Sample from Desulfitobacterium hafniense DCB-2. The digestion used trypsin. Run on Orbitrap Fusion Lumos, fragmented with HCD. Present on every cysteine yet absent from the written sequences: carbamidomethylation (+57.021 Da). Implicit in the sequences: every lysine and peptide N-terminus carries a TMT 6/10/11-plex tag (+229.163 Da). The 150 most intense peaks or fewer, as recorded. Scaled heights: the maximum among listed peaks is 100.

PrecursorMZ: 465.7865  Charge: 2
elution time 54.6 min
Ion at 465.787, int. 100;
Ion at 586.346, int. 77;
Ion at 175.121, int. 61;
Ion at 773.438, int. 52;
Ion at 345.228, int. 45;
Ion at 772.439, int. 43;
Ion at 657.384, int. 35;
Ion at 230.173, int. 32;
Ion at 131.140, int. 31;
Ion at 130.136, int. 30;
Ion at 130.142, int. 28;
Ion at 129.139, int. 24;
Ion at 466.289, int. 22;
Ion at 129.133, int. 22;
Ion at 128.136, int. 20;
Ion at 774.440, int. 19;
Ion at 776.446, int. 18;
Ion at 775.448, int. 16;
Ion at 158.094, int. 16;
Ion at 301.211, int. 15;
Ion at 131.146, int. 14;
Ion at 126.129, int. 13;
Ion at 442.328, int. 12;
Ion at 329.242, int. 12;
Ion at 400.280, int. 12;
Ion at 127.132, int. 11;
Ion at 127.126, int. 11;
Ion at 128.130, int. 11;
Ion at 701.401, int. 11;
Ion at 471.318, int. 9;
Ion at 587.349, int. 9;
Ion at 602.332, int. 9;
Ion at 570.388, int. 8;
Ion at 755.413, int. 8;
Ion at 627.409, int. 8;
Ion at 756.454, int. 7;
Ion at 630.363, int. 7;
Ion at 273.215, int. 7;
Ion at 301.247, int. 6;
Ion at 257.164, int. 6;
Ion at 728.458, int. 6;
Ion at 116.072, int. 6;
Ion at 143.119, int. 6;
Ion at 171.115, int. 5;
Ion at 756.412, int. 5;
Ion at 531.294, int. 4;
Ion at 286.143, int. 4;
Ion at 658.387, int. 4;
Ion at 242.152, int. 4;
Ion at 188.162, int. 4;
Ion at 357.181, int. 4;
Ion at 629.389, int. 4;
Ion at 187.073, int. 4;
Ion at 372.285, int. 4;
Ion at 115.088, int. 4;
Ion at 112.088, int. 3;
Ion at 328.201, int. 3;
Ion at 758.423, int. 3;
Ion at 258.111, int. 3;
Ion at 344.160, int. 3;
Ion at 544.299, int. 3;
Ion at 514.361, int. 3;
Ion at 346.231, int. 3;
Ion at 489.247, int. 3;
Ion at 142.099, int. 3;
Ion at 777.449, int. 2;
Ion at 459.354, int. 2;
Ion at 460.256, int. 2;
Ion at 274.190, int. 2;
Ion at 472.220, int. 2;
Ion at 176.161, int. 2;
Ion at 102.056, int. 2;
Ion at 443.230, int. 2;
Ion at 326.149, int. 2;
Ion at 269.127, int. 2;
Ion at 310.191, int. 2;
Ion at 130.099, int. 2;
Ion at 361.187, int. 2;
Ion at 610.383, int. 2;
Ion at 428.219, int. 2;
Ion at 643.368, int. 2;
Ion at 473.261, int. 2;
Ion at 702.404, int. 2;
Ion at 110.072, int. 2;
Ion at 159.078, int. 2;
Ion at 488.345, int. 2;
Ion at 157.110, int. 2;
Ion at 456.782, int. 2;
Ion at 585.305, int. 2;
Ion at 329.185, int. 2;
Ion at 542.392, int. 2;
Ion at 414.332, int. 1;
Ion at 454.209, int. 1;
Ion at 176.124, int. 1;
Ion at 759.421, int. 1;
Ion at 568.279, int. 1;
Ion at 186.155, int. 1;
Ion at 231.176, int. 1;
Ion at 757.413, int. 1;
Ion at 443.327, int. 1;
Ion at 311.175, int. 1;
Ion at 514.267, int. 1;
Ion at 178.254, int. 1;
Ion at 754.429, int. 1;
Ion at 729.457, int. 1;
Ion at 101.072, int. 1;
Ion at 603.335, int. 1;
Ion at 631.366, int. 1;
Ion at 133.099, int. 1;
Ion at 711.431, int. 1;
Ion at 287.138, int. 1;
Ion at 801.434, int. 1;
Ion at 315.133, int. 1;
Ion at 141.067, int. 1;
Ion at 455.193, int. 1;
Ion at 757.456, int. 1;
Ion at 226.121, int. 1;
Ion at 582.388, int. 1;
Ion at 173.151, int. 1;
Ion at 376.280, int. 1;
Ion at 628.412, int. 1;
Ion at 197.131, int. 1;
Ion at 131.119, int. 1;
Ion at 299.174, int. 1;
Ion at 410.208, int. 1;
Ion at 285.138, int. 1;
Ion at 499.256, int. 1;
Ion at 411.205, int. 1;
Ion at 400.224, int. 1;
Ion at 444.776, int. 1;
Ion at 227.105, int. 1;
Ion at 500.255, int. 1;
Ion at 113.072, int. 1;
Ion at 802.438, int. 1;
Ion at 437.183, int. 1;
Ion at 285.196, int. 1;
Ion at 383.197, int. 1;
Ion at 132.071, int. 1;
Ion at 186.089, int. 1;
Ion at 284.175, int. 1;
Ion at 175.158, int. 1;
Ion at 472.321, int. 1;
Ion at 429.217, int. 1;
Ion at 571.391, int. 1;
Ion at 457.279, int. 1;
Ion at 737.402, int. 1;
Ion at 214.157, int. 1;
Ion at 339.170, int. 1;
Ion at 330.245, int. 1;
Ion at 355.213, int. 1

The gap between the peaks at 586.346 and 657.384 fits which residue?
Subtraction gives 71.038, which matches the residue mass of alanine (A) (71.037).

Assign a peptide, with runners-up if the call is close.
* AVADAVR (prob. 0.98)

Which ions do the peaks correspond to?
immonium R-NH3 at 112.088, reporter ion at 126.129, reporter ion at 127.126, reporter ion at 127.132, reporter ion at 128.130, reporter ion at 128.136, reporter ion at 129.133, reporter ion at 129.139, reporter ion at 130.136, reporter ion at 130.142, reporter ion at 131.140, reporter ion at 131.146, int VA-CO at 143.119, y1-H2O at 157.110, y1-NH3 at 158.094, int AD-CO at 159.078, int VA at 171.115, y1 at 175.121, y1 M+1 at 176.124, int AD at 187.073, tag ion at 230.173, tag ion M+1 at 231.176, y2-NH3 at 257.164, int ADA at 258.111, a1 at 273.215, y2 at 274.190, int VAD at 286.143, b1 at 301.211, y3-NH3 at 328.201, y3 at 345.228, y3 M+1 at 346.231, int VADA at 357.181, a2 at 372.285, b2 at 400.280, y4-NH3 at 443.230, parent-H2O++ at 456.782, parent-H2O++ M+1 at 457.279, y4 at 460.256, parent++ at 465.787, parent++ M+1 at 466.289, b3 at 471.318, b3 M+1 at 472.321, y5-NH3 at 514.267, y5 at 531.294, b4 at 586.346, b4 M+1 at 587.349, a5 at 629.389, y6 at 630.363, y6 M+1 at 631.366, b5 at 657.384, b5 M+1 at 658.387, a6 at 728.458, a6 M+1 at 729.457, b6 at 756.454, b6 M+1 at 757.456

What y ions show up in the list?
y1, y2, y3, y4, y5 and y6.

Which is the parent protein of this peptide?
Chaperone protein ClpB (clpB, B8FXB9), residues 582 to 588.

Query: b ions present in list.
b1, b2, b3, b4, b5 and b6.